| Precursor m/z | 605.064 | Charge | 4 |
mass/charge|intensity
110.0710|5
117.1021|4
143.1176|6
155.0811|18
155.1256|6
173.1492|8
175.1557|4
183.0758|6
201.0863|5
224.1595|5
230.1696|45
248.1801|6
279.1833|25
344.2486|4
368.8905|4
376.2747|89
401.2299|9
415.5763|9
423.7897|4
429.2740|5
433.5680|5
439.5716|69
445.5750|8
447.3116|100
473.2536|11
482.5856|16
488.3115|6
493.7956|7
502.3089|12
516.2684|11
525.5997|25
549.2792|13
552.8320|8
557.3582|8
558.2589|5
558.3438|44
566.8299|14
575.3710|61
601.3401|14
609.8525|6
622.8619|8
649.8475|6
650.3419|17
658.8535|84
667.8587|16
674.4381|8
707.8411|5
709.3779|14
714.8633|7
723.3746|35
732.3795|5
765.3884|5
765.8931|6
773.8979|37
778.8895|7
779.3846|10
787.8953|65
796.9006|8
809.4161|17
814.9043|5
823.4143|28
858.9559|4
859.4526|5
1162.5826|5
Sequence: (+229.16)-RK(+229.16)MEES(+79.97)DEEAVQAK(+229.16) - 99%
Calculated mass: 2416.2278 Da
Explained intensity: 58%
Source protein: Lysine-specific demethylase 2A (KDM2A, Q9Y2K7)
Taxon: Homo sapiens
Peak labels:
183.0758 EA-H2O internal
201.0863 EA internal
224.1595 y2++
230.1696 cleaved tag
376.2747 y1
429.2740 b3-NH3++
447.3116 y2
493.7956 b4-NH3++
502.3089 b4++
557.3582 y3-H2O
558.2589 b9+++
558.3438 y3-NH3
566.8299 b5++
575.3710 y3
601.3401 b6-H3PO4++
658.8535 b7-H3PO4++
674.4381 y4
707.8411 b7++
723.3746 b8-H3PO4++
787.8953 b9-H3PO4++
823.4143 b10-H3PO4++

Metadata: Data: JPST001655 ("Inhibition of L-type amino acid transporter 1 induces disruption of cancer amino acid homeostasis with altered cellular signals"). Species of origin: Homo sapiens. Sample details: material: biliary tract cancer cells; strain: KKU-100; time: 15 min; extract: Fe(III)-IMAC phosphopeptide enrichment. Digested with trypsin. The data come from Q Exactive.